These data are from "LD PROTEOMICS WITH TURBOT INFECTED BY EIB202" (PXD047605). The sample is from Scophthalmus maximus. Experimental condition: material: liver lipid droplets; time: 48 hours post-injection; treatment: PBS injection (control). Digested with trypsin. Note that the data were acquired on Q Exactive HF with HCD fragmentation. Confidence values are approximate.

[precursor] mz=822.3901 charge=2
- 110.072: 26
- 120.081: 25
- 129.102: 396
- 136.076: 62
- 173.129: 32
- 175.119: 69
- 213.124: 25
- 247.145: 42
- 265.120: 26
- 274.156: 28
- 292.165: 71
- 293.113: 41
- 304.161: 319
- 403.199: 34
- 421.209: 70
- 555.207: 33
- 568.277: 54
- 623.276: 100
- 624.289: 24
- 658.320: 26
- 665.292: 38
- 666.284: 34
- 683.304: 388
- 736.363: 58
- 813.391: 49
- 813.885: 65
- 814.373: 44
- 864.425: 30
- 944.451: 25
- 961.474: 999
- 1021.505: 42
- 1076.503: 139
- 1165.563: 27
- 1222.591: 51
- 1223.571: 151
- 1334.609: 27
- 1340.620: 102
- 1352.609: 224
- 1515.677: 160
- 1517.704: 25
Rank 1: KYEFDPQLGFDER (0.99)
PTMs: none; Theoretical neutral mass: 1642.7627 Da; Error: +1.8 ppm; Intensity explained: 82%; Bond coverage: 10 of 12; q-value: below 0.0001; Neutral mass: 1642.766 Da; Stretches of unproven order: G9-D11
Peak annotations:
* 120.081 = imm(F)
* 136.076 = imm(Y)
* 175.119 = y1
* 265.120 = int. YE-28
* 274.156 = b2-18
* 292.165 = b2
* 293.113 = int. YE
* 304.161 = y2
* 403.199 = b3-18
* 421.209 = b3
* 555.207 = int. YEFD
* 568.277 = b4
* 623.276 = y5
* 658.320 = int. PQLGFD
* 665.292 = b5-18
* 666.284 = b5-17
* 683.304 = b5
* 736.363 = y6
* 813.391 = p-18^2
* 864.425 = y7
* 944.451 = y8-17
* 961.474 = y8
* 1021.505 = b8
* 1076.503 = y9
* 1223.571 = y10
* 1334.609 = y11-18
* 1340.620 = b11
* 1352.609 = y11
* 1515.677 = y12